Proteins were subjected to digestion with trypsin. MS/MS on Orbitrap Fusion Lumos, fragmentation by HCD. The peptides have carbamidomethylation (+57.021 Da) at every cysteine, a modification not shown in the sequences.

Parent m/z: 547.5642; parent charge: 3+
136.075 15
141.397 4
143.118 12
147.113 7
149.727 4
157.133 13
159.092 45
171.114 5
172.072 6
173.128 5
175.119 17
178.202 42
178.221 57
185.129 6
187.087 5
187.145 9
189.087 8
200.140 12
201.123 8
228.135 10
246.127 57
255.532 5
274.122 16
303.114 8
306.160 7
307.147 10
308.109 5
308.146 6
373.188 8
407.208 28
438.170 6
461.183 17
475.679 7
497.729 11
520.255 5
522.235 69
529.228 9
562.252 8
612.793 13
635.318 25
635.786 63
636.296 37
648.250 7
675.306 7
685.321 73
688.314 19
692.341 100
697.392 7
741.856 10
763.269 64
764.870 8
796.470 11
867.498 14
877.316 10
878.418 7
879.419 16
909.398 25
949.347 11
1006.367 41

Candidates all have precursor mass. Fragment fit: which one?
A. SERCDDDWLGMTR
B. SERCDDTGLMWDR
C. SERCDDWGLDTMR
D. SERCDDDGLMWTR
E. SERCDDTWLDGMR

C: SERCDDWGLDTMR.

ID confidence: almost certain, 99%
Annotation: 159.092 = imm(W) | 175.119 = y1 | 189.087 = a2 | 306.160 = y2 | 373.188 = b3 | 407.208 = y3 | 522.235 = y4 | 635.318 = y5 | 692.341 = y6 | 763.269 = b6 | 878.418 = y7 | 949.347 = b7 | 1006.367 = b8